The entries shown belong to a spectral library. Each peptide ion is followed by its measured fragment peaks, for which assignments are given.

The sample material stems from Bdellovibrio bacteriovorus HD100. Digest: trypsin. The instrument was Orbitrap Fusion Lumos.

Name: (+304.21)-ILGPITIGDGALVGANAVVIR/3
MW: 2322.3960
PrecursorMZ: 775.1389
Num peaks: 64
120.081 8
175.119 7 y1
226.811 6
226.826 20
288.203 4 y2
294.181 6
343.232 6
385.776 4
387.187 4 int(TIGD)
387.271 5 y3
390.303 6 a1
399.772 4
402.232 54
418.298 24 b1
420.247 17
437.751 30
441.291 24
450.298 19
494.296 10
497.834 15
504.292 4
517.367 5
529.810 4
531.383 13 b2
548.373 5
588.403 33 b3
595.366 5
632.392 9
634.369 6
663.359 4
671.417 5 y6
736.445 4
742.452 10 y7
746.439 3
770.543 4 a5
798.539 25 b5
799.472 49 y8
803.456 14
839.485 15
846.499 4
873.491 9
874.494 72
881.579 17 b6-18
898.544 28 y9
899.576 24 b6
900.594 9
910.527 4
987.581 7
990.556 4
1007.575 100
1011.629 11 y10
1012.645 8
1058.617 14
1120.662 7
1139.693 5 y12
1140.694 5 y12 M+1
1205.686 4
1267.722 8
1308.718 4
1311.734 7 y14
1312.740 9 y14 M+1
1338.765 7
1389.785 8
1395.811 5
Confidence: secure, 99%

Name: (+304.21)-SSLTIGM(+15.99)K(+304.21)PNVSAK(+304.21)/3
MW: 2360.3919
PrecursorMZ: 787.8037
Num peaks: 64
226.822 10
230.170 13
232.176 2
233.181 2
305.214 8 cleaved tag
376.288 5
388.287 7
392.246 8 b1
451.319 12 y1
479.278 6 b2
522.357 11 y2
564.366 3 a3
592.362 9 b3
609.388 22 y3
675.399 3 b4-18
675.933 6
676.432 9 y7^2
689.427 2
689.931 21
693.409 17 b4
707.932 5
708.455 6 y4
721.930 12 b8^2
746.459 7
766.138 8
766.471 100 precursor-64^3
803.001 4
806.493 13 b5
822.503 4 y5
827.475 3 b10^2
831.012 3
845.011 6
853.525 4
863.514 7 b6
877.011 4 b11^2
888.530 4
902.527 2 y6-17
910.067 2
917.539 2
918.545 4
919.551 42 y6
946.546 4 b7-64
953.585 2
963.579 3
997.101 3
1034.624 6
1068.638 16
1100.640 7
1221.725 2
1223.740 3
1337.795 2
1378.850 3 b8-64
1491.923 4
1555.916 2 y9
1975.126 5
1977.134 3
1979.130 4
1981.138 3
1983.148 4
1985.165 4
1987.145 5
1989.159 4
2039.118 2
2051.150 3
Confidence: secure, 99%

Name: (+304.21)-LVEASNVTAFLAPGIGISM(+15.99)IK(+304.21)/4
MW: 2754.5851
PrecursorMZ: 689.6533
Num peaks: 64
120.081 13 imm F
155.081 14 int(PG)
202.081 8 int(SN)
219.113 6 int(AF)
226.822 20
233.165 5 int(FL-28)
235.074 11 int(SM(+15.99))
240.170 10
261.159 5 int(FL)
268.165 13 int(PGI)
297.155 6
297.192 5
311.207 9
320.160 10 int(TAF)
323.708 13
325.187 27 int(PGIG)
332.196 12 int(AFL)
339.202 8 int(LAPG)
359.227 28
367.161 11
367.739 7
393.737 22
402.743 12
410.275 15
414.250 19
418.298 26 b1
438.270 14 int(PGIGI)
450.758 23
451.320 100 y1
458.775 30
509.299 35
517.366 43 b2
542.304 23
550.816 50
559.821 23
564.403 58 y2
586.334 30
618.370 77 y9^2
621.891 8 y10-64^2
646.409 73 b3
653.889 16 y10^2
697.398 23
711.438 15 y3
717.446 57 b4
734.472 37 y4-64
786.469 29 b5-18
796.465 16
798.471 45 y4
804.478 40 b5
847.557 4 y5-64
890.524 6 a6
895.535 9
900.508 12 b6-18
904.578 16 y6-64
916.541 13
918.521 73 b6
966.569 7
967.575 9
968.574 22 y6
1017.583 13 b7
1038.610 7
1171.746 11
1189.670 4 b9
1235.734 18 y9
Confidence: secure, 99%